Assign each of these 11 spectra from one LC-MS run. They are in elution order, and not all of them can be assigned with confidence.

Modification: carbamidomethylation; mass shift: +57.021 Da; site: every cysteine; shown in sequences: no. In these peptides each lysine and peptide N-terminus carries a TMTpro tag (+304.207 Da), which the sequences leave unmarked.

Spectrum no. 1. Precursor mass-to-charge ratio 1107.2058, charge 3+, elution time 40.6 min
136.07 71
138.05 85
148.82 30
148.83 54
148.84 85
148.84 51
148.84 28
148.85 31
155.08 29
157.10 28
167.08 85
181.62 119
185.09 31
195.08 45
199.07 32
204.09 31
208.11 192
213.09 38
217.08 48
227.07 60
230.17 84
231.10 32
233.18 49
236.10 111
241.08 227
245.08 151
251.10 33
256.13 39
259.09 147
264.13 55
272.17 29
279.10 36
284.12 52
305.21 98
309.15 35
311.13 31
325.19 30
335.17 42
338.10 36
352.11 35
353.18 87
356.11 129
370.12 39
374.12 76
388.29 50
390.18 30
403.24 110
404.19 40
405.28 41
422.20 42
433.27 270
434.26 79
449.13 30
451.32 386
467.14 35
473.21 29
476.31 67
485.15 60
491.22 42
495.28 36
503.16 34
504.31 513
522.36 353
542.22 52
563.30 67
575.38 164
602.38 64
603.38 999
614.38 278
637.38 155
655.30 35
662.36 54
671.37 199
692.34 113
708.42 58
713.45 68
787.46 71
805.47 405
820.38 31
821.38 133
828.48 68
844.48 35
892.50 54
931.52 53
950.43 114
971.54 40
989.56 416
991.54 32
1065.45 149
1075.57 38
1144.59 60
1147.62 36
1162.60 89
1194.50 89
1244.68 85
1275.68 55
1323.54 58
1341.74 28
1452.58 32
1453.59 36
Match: QAVPSGSSGSLSTSSSSS(+79.97)PPGTPSPADAK - 30%; alternatively QAVPSGSSGSLS(+79.97)TSSSSSPPGTPSPADAK - 15%; alternatively QAVPSGSSGSLSTS(+79.97)SSSSPPGTPSPADAK - 10%; alternatively QAVPSGSSGSLSTSSS(+79.97)SSPPGTPSPADAK - 10%
The peaks do not settle the modification site.
Identified fragments (best match): 451.32 (y1); 522.36 (y2); 637.38 (y3); 708.42 (y4); 805.47 (y5); 403.24 (y5++); 892.50 (y6); 989.56 (y7); 495.28 (y7++); 1147.62 (y9); 1244.68 (y10); 1341.74 (y11); 671.37 (y11++); 433.27 (b1); 504.31 (b2); 603.38 (b3); 787.46 (b5); 844.48 (b6); 931.52 (b7); 1075.57 (b9); 1162.60 (b10); 1275.68 (b11); 971.54 (y7-H2O); 662.36 (y11-H2O++); 1144.59 (b10-H2O); 405.28 (a1); 476.31 (a2); 575.38 (a3); 155.08 (int(PG)); 157.10 (int(PS-CO)); 167.08 (int(PS-H2O)); 185.09 (int(PS)); 256.13 (int(PGT)); 284.12 (int(PAD)); 353.18 (int(PPGT)); 305.21 (whole tag)

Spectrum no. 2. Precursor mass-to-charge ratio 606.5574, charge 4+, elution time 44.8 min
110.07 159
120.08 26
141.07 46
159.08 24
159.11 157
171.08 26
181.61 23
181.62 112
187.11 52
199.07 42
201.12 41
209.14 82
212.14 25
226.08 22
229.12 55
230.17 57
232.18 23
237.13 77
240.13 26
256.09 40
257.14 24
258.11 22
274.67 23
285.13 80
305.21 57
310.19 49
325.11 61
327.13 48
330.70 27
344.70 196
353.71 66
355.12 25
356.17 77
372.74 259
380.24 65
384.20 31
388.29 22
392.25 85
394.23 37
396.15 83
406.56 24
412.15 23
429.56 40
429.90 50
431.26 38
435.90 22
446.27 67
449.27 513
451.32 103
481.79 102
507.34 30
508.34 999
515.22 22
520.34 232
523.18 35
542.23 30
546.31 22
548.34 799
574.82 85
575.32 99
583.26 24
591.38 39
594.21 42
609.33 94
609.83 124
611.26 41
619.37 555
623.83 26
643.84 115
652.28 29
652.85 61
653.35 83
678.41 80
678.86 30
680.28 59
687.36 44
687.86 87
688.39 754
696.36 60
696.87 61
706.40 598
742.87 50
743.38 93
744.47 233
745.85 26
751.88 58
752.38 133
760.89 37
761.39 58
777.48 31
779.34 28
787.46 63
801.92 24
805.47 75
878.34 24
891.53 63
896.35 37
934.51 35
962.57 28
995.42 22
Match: SGVASVESSS(+79.97)GEAFHVGK - 80%; alternatively SGVASVESS(+79.97)SGEAFHVGK - 15%
The peaks do not settle the modification site.
Source protein: Alpha-2-HS-glycoprotein (AHSG, P12763)
Identified fragments (best match): 451.32 (y1); 508.34 (y2); 744.47 (y4); 372.74 (y4++); 891.53 (y5); 446.27 (y5++); 962.57 (y6); 481.79 (y6++); 546.31 (y7++); 574.82 (y8++); 392.25 (b1); 449.27 (b2); 548.34 (b3); 619.37 (b4); 706.40 (b5); 805.47 (b6); 934.51 (b7); 609.33 (y9-H3PO4++); 652.85 (y10-H3PO4++); 696.36 (y11-H3PO4++); 760.89 (y12-H3PO4++); 431.26 (b2-H2O); 688.39 (b5-H2O); 787.46 (b6-H2O); 520.34 (a3); 591.38 (a4); 678.41 (a5); 777.48 (a6); 141.07 (int(AS-H2O)); 159.08 (int(AS)); 159.11 (int(SV-CO)); 187.11 (int(SV)); 201.12 (int(VE-CO)); 209.14 (int(HV-CO)); 229.12 (int(VE)); 237.13 (int(HV)); 257.14 (int(FH-CO)); 258.11 (int(GEA)); 285.13 (int(FH)); 356.17 (int(AFH)); 384.20 (int(FHV)); 110.07 (immonium H); 120.08 (immonium F); 305.21 (whole tag); 575.32 (y8++ M+1); 609.83 (y9-H3PO4++ M+1); 653.35 (y10-H3PO4++ M+1); 696.87 (y11-H3PO4++ M+1); 761.39 (y12-H3PO4++ M+1)

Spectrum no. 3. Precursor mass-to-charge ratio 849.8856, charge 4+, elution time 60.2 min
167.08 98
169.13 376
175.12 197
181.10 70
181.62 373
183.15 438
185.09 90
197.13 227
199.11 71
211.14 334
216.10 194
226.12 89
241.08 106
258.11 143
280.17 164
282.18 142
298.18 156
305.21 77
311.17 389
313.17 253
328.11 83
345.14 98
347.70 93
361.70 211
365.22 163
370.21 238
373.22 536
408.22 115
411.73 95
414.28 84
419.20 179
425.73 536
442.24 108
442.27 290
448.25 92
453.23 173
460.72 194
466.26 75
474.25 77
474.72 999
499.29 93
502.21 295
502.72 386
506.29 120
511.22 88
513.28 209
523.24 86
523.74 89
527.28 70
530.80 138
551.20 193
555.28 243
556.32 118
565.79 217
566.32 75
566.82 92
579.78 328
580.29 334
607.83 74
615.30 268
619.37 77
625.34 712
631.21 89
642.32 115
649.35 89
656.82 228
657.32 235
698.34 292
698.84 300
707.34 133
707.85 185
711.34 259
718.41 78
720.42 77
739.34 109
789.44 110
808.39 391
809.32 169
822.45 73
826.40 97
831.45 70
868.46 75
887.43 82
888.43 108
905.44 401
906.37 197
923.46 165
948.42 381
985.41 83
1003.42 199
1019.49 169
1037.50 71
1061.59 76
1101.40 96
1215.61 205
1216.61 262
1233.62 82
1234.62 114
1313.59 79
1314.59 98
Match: HGGS(+79.97)PQPLAT(+79.97)TPLSQEPVNPPSEAS(+79.97)PTR - 55%; alternatively HGGS(+79.97)PQPLATT(+79.97)PLSQEPVNPPSEAS(+79.97)PTR - 35%; alternatively HGGS(+79.97)PQPLATTPLSQEPVNPPS(+79.97)EAS(+79.97)PTR - 5%
The peaks do not settle the modification site.
Source protein: Serine/arginine repetitive matrix protein 2 (SRRM2, Q9UQ35)
Identified fragments (best match): 175.12 (y1); 373.22 (y3); 511.22 (y9++); 442.27 (b1); 499.29 (b2); 556.32 (b3); 948.42 (b6); 474.72 (b6++); 523.24 (b7++); 579.78 (b8++); 615.30 (b9++); 442.24 (y4-H3PO4); 513.28 (y5-H3PO4); 642.32 (y6-H3PO4); 809.32 (y7-H2O); 826.40 (y8-H3PO4); 906.37 (y8-H2O); 923.46 (y9-H3PO4); 1003.42 (y9-H2O); 502.21 (y9-H2O++); 1037.50 (y10-H3PO4); 1233.62 (y12-H3PO4); 1313.59 (y12-H2O); 625.34 (b4-H3PO4); 313.17 (b4-H3PO4++); 361.70 (b5-H3PO4++); 425.73 (b6-H3PO4++); 474.25 (b7-H3PO4++); 530.80 (b8-H3PO4++); 566.32 (b9-H3PO4++); 656.82 (b10-H3PO4++); 707.34 (b11-H3PO4++); 414.28 (a1); 167.08 (int(PS-H2O)); 169.13 (int(PV-CO)); 181.10 (int(TP-H2O)); 183.15 (int(PL-CO)); 185.09 (int(PS)); 197.13 (int(PV)); 199.11 (int(TP)); 211.14 (int(PL)); 216.10 (int(SQ)); 226.12 (int(PQ)); 258.11 (int(QE)); 280.17 (int(PLS-H2O)); 282.18 (int(PLA)); 298.18 (int(PLS)); 311.17 (int(PVN)); 345.14 (int(SQE)); 408.22 (int(PVNP)); 555.28 (int(PLSQE)); 305.21 (whole tag); 523.74 (b7++ M+1); 566.82 (b9-H3PO4++ M+1); 580.29 (b8++ M+1); 657.32 (b10-H3PO4++ M+1); 707.85 (b11-H3PO4++ M+1); 1234.62 (y12-H3PO4 M+1); 1314.59 (y12-H2O M+1)

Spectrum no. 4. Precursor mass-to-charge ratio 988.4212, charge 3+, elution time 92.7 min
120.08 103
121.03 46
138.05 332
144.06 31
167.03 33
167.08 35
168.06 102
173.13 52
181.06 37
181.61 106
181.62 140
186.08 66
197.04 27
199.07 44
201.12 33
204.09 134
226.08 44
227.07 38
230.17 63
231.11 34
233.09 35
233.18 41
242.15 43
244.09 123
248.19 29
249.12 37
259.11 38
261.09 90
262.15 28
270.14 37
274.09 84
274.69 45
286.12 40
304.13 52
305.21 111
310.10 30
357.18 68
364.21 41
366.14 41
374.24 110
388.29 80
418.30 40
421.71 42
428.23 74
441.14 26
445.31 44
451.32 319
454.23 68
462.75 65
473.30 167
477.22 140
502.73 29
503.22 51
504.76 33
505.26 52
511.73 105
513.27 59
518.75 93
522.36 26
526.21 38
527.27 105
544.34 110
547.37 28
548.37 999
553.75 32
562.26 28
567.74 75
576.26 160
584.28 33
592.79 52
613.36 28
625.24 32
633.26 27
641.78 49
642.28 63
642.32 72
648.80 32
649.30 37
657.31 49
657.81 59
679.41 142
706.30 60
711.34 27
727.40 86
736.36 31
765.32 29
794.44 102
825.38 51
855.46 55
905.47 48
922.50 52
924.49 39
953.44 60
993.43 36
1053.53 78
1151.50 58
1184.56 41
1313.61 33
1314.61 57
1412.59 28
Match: S(+79.97)VAS(+79.97)NQS(+79.97)EMEFSSLQDMPK - 75%; alternatively S(+79.97)VAS(+79.97)NQSEMEFS(+79.97)SLQDMPK - 15%; alternatively S(+79.97)VAS(+79.97)NQSEMEFSS(+79.97)LQDMPK - 10%
The peaks do not settle the modification site.
Source protein: Cell cycle and apoptosis regulator protein 2 (CCAR2, Q8N163)
Identified fragments (best match): 451.32 (y1); 548.37 (y2); 274.69 (y2++); 679.41 (y3); 794.44 (y4); 922.50 (y5); 642.32 (b3); 905.47 (y5-NH3); 473.30 (b2-H3PO4); 544.34 (b3-H3PO4); 711.34 (b4-H3PO4); 825.38 (b5-H3PO4); 953.44 (b6-H3PO4); 357.18 (int(LQD)); 120.08 (immonium F); 305.21 (whole tag)

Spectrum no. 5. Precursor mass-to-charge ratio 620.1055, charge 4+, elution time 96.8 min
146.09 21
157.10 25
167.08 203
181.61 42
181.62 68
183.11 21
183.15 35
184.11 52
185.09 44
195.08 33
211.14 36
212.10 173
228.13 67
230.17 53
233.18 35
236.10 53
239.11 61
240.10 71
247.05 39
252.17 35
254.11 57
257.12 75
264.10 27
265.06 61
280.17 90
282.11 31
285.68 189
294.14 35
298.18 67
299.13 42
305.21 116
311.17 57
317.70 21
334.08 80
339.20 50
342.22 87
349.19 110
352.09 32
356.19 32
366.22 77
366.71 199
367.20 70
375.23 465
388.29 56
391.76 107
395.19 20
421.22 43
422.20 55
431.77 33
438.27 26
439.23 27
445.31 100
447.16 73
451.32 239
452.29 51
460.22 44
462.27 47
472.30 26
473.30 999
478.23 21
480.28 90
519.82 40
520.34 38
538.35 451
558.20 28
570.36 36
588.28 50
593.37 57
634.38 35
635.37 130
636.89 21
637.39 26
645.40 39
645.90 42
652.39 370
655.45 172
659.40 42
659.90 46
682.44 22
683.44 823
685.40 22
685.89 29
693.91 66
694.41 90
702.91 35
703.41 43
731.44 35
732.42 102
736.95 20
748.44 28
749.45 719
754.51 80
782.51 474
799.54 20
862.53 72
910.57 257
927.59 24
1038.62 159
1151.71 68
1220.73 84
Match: PAPLVQQLS(+79.97)PSLLPNSK - 95%
Modified residues: phosphorylation on S9; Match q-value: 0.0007; Source protein: ATPase MORC2 (MORC2, Q9Y6X9)
Identified fragments: 451.32 (y1); 538.35 (y2); 652.39 (y3); 749.45 (y4); 375.23 (y4++); 862.53 (y5); 431.77 (y5++); 473.30 (b2); 570.36 (b3); 683.44 (b4); 782.51 (b5); 910.57 (b6); 1038.62 (b7); 1151.71 (b8); 520.34 (y2-H2O); 634.38 (y3-H2O); 635.37 (y3-NH3); 317.70 (y3-H2O++); 731.44 (y4-H2O); 732.42 (y4-NH3); 366.22 (y4-H2O++); 366.71 (y4-NH3++); 1220.73 (b9-H3PO4); 445.31 (a2); 655.45 (a4); 754.51 (a5); 157.10 (int(PS-CO)); 167.08 (int(PS-H2O)); 183.15 (int(PL-CO)); 184.11 (int(PN-CO)); 185.09 (int(PS)); 211.14 (int(PL)); 212.10 (int(PN)); 228.13 (int(VQ)); 247.05 (int(S(+79.97)P-H2O)); 257.12 (int(QQ)); 265.06 (int(S(+79.97)P)); 280.17 (int(PSL-H2O)); 298.18 (int(PSL)); 299.13 (int(PNS)); 334.08 (int(S(+79.97)PS-H2O)); 352.09 (int(S(+79.97)PS)); 356.19 (int(VQQ)); 438.27 (int(PLVQ)); 305.21 (whole tag)

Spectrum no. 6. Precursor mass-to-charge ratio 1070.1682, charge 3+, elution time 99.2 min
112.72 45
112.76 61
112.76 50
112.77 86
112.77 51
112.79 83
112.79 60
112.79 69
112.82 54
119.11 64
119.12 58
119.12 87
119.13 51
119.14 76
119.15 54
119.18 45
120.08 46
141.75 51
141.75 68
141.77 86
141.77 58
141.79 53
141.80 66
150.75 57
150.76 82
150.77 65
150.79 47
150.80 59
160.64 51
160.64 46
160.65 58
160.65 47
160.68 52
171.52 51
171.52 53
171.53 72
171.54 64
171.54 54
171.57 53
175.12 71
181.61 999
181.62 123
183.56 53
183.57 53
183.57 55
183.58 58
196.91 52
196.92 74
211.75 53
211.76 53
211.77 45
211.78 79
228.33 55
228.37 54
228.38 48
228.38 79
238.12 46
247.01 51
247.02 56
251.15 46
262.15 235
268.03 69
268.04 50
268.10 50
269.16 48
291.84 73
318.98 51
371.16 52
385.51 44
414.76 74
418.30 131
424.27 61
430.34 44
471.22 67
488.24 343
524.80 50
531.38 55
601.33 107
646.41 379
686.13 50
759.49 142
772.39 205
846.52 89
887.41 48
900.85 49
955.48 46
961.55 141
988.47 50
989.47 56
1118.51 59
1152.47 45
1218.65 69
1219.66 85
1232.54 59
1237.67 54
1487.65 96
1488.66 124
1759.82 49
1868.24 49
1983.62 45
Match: LLDLSDSTS(+79.97)VASFPSADETDGNLPESR via the M+1 peak - 35%; alternatively LLDLSDS(+79.97)TSVASFPSADETDGNLPESR via the M+1 peak - 25%; alternatively LLDLSDST(+79.97)SVASFPSADETDGNLPESR via the M+1 peak - 20%; alternatively LLDLSDSTSVAS(+79.97)FPSADETDGNLPESR via the M+1 peak - 15%
The peaks do not settle the modification site.
Source protein: Rho-associated protein kinase 1 (ROCK1, Q13464)
Identified fragments (best match): 175.12 (y1); 262.15 (y2); 488.24 (y4); 601.33 (y5); 772.39 (y7); 988.47 (y9); 1232.54 (y11); 1487.65 (y14); 418.30 (b1); 531.38 (b2); 646.41 (b3); 759.49 (b4); 846.52 (b5); 961.55 (b6); 471.22 (y4-NH3); 1218.65 (b9-H3PO4); 371.16 (int(PSAD)); 120.08 (immonium F); 989.47 (y9 M+1); 1219.66 (b9-H3PO4 M+1); 1488.66 (y14 M+1)

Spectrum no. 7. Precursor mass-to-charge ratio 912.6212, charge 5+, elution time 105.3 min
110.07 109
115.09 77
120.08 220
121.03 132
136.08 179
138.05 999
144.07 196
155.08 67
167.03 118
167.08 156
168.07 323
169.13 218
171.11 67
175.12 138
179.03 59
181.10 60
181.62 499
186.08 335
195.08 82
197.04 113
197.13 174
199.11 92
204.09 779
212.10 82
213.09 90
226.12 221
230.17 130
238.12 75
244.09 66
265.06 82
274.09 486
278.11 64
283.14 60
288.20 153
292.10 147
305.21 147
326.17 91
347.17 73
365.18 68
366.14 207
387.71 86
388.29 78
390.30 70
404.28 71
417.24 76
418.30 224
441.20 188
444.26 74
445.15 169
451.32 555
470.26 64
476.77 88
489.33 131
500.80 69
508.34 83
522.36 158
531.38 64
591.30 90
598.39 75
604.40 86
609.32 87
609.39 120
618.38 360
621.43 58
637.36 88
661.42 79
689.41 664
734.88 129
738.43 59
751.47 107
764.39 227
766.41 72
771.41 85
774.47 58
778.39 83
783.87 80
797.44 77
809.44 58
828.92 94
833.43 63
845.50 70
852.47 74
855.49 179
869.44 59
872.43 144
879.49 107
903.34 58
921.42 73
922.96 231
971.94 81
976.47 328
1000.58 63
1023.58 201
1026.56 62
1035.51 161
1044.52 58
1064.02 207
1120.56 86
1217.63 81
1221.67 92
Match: LAEAPS(+79.97)PAPTPS(+79.97)PTPVEDLGPQTSTSPGRLS(+79.97)PDFAEELR - 60%; alternatively LAEAPS(+79.97)PAPTPSPT(+79.97)PVEDLGPQTSTSPGRLS(+79.97)PDFAEELR - 30%; alternatively LAEAPS(+79.97)PAPT(+79.97)PSPTPVEDLGPQTSTSPGRLS(+79.97)PDFAEELR - 5%
The peaks do not settle the modification site.
Identified fragments (best match): 175.12 (y1); 288.20 (y2); 417.24 (y3); 764.39 (y6); 976.47 (y8); 783.87 (y13++); 921.42 (y16++); 971.94 (y17++); 418.30 (b1); 489.33 (b2); 618.38 (b3); 689.41 (b4); 734.88 (y13-H3PO4++); 778.39 (y14-H3PO4++); 828.92 (y15-H3PO4++); 872.43 (y16-H3PO4++); 922.96 (y17-H3PO4++); 1035.51 (y19-H3PO4++); 1064.02 (y20-H3PO4++); 1120.56 (y21-H3PO4++); 855.49 (b6-H3PO4); 1023.58 (b8-H3PO4); 1221.67 (b10-H3PO4); 390.30 (a1); 661.42 (a4); 283.14 (int(GPQ)); 326.17 (int(PVE)); 441.20 (int(PVED)); 120.08 (immonium F); 305.21 (whole tag)

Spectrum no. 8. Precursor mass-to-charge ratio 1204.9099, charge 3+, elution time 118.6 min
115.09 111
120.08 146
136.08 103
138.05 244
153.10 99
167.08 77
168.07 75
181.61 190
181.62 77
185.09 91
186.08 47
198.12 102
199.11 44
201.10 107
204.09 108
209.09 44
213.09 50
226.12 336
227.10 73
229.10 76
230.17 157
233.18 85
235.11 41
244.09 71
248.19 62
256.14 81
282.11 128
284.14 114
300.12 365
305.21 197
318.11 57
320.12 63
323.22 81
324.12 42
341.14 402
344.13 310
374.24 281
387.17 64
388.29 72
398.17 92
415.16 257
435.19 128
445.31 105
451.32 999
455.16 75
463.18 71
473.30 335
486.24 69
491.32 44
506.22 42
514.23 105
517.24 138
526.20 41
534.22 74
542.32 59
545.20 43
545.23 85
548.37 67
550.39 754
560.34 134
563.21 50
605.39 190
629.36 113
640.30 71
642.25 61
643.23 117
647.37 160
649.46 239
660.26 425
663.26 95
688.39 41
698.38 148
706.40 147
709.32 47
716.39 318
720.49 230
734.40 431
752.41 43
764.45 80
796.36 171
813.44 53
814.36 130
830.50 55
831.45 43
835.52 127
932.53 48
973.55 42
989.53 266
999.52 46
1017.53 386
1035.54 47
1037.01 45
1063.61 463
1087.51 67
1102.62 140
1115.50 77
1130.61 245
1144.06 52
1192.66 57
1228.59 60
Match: S(+79.97)VSSSPWLPQDGFDPSDYAEPMDAVVK - 55%; alternatively SVS(+79.97)SSPWLPQDGFDPSDYAEPMDAVVK - 30%; alternatively SVSSS(+79.97)PWLPQDGFDPSDYAEPMDAVVK - 10%; alternatively SVSS(+79.97)SPWLPQDGFDPSDYAEPMDAVVK - 5%
The peaks do not settle the modification site.
Source protein: Rho GTPase-activating protein 35 (ARHGAP35, Q9NRY4)
Identified fragments (best match): 451.32 (y1); 550.39 (y2); 649.46 (y3); 720.49 (y4); 835.52 (y5); 1063.61 (y7); 1192.66 (y8); 1115.50 (b7); 1228.59 (b8); 473.30 (b2-H3PO4); 560.34 (b3-H3PO4); 640.30 (b3-H2O); 647.37 (b4-H3PO4); 734.40 (b5-H3PO4); 814.36 (b5-H2O); 831.45 (b6-H3PO4); 1017.53 (b7-H3PO4); 1130.61 (b8-H3PO4); 1087.51 (a7); 282.11 (int(DPS-H2O)); 300.12 (int(DPS)); 318.11 (int(MDA)); 320.12 (int(DGF)); 341.14 (int(PQD)); 344.13 (int(PMD)); 398.17 (int(PQDG)); 415.16 (int(PMDA)); 463.18 (int(PSDY)); 514.23 (int(PMDAV)); 534.22 (int(PSDYA)); 545.23 (int(PQDGF)); 660.26 (int(PQDGFD)); 663.26 (int(PSDYAE)); 120.08 (immonium F); 136.08 (immonium Y); 305.21 (whole tag)

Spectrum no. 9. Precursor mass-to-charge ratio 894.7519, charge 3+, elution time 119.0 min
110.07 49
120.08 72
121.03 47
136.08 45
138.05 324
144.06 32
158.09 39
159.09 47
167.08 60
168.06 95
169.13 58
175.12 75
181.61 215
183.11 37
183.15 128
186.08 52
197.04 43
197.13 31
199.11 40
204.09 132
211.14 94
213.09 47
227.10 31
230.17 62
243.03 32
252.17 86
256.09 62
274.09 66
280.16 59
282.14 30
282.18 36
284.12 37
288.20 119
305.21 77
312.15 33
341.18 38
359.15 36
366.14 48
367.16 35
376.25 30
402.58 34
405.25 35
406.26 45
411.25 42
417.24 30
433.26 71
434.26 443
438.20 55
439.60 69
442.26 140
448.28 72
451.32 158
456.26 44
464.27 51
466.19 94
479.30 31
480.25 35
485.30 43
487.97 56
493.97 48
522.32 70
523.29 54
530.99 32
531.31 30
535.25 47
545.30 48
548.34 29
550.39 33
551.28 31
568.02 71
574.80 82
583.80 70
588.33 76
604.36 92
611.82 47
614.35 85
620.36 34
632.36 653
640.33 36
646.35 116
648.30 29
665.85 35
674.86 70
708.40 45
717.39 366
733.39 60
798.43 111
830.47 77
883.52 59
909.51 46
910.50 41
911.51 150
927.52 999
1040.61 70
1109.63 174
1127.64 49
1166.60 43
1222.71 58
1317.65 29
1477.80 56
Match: EPTPS(+79.97)IAS(+79.97)DIS(+79.97)LPIATQELR - 95%
Modified residues: phosphorylation on S5, phosphorylation on S8 and phosphorylation on S11; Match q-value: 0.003; Source protein: Extended synaptotagmin-2 (ESYT2, A0FGR8)
Identified fragments: 175.12 (y1); 288.20 (y2); 417.24 (y3); 545.30 (y4); 646.35 (y5); 717.39 (y6); 830.47 (y7); 927.52 (y8); 464.27 (y8++); 1040.61 (y9); 434.26 (b1); 531.31 (b2); 632.36 (b3); 158.09 (y1-NH3); 909.51 (y8-H2O); 910.50 (y8-NH3); 1109.63 (y10-H3PO4); 1222.71 (y11-H3PO4); 614.35 (b3-H2O); 798.43 (b5-H3PO4); 911.51 (b6-H3PO4); 406.26 (a1); 604.36 (a3); 183.15 (int(LP-CO)); 199.11 (int(PT)); 211.14 (int(LP)); 282.18 (int(PIA)); 359.15 (int(TQE)); 640.33 (int(PIATQE)); 305.21 (whole tag)

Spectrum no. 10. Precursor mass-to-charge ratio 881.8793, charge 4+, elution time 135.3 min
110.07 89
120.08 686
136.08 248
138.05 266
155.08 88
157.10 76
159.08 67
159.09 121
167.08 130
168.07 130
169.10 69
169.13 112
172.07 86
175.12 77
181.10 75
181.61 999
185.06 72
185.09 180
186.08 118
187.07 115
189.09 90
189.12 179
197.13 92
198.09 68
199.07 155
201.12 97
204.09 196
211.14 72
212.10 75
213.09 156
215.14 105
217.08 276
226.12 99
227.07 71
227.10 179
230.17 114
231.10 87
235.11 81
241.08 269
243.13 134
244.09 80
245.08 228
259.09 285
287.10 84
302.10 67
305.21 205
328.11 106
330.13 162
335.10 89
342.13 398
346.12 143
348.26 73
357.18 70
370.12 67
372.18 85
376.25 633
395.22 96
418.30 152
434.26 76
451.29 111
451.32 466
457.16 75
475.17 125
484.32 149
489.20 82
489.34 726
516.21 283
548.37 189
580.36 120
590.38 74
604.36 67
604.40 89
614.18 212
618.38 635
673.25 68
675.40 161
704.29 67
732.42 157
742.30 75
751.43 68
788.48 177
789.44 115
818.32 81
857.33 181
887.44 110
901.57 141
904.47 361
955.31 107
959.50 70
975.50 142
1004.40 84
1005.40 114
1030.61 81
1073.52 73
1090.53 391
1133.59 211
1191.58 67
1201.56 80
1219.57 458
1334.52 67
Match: ALENGDADEPS(+79.97)FSDPEDFVDDVSEEELLG - 35%; alternatively ALENGDADEPSFSDPEDFVDDVS(+79.97)EEELLG - 30%; alternatively ALENGDADEPSFS(+79.97)DPEDFVDDVSEEELLG - 25%
The peaks do not settle the modification site.
Source protein: Eukaryotic translation initiation factor 3 subunit B (EIF3B, P55884)
Identified fragments (best match): 189.12 (y2); 376.25 (b1); 489.34 (b2); 618.38 (b3); 732.42 (b4); 789.44 (b5); 904.47 (b6); 975.50 (b7); 1090.53 (b8); 1219.57 (b9); 887.44 (b6-NH3); 1201.56 (b9-H2O); 348.26 (a1); 590.38 (a3); 1191.58 (a9); 244.09 (int(GDA)); 287.10 (int(NGD)); 302.10 (int(DAD)); 328.11 (int(SEE-H2O)); 330.13 (int(VDD)); 342.13 (int(DEP)); 346.12 (int(SEE)); 357.18 (int(LEN)); 372.18 (int(EEL)); 457.16 (int(DPED)); 475.17 (int(SEEE)); 489.20 (int(PEDF)); 614.18 (int(PS(+79.97)FSD)); 120.08 (immonium F); 305.21 (whole tag)

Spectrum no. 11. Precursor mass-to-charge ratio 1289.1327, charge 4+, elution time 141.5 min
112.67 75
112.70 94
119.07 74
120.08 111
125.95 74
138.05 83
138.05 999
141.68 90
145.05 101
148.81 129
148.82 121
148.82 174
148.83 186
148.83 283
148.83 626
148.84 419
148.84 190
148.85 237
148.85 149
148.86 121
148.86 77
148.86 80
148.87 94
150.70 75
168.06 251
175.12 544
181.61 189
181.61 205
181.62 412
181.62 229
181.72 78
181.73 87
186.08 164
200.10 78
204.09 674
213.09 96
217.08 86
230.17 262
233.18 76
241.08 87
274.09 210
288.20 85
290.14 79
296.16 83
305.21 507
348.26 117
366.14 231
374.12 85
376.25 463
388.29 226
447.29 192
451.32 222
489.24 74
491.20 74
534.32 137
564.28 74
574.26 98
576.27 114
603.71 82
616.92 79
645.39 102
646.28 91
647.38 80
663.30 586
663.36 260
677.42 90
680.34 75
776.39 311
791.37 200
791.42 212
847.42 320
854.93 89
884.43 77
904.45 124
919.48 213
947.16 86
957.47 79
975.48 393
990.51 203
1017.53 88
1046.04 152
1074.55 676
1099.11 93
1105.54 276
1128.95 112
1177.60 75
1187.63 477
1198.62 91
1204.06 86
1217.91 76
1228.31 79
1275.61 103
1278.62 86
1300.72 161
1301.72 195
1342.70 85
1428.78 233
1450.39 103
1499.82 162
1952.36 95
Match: AASEQQADTS(+79.97)GGDS(+79.97)PKDESKPPFSYAQLIVQAISSAQDR via the M+1 peak - 30%; alternatively AASEQQADTSGGDS(+79.97)PKDES(+79.97)KPPFSYAQLIVQAISSAQDR via the M+1 peak - 25%; alternatively AASEQQADT(+79.97)SGGDS(+79.97)PKDESKPPFSYAQLIVQAISSAQDR via the M+1 peak - 20%; alternatively AASEQQADTS(+79.97)GGDSPKDES(+79.97)KPPFSYAQLIVQAISSAQDR via the M+1 peak - 5%
The peaks do not settle the modification site.
Source protein: Forkhead box protein K1 (FOXK1, P85037)
Identified fragments (best match): 175.12 (y1); 290.14 (y2); 489.24 (y4); 576.27 (y5); 663.30 (y6); 776.39 (y7); 847.42 (y8); 975.48 (y9); 1074.55 (y10); 1187.63 (y11); 1300.72 (y12); 1428.78 (y13); 1499.82 (y14); 1046.04 (y19++); 376.25 (b1); 447.29 (b2); 534.32 (b3); 663.36 (b4); 791.42 (b5); 919.48 (b6); 990.51 (b7); 1105.54 (b8); 646.28 (y6-NH3); 957.47 (y9-H2O); 1275.61 (b10-H3PO4); 348.26 (a1); 645.39 (int(PKD)); 120.08 (immonium F); 305.21 (whole tag); 1301.72 (y12 M+1)

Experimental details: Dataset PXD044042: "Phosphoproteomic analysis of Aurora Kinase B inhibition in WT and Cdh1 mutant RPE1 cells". Sample source (organism): Homo sapiens. Sample details: strain: RPE1; material: cells; tmt mix: wild type and Cdh1 mutant, barasertib and untreated. Protease: trypsin. Instrument and fragmentation method: Orbitrap Eclipse, HCD.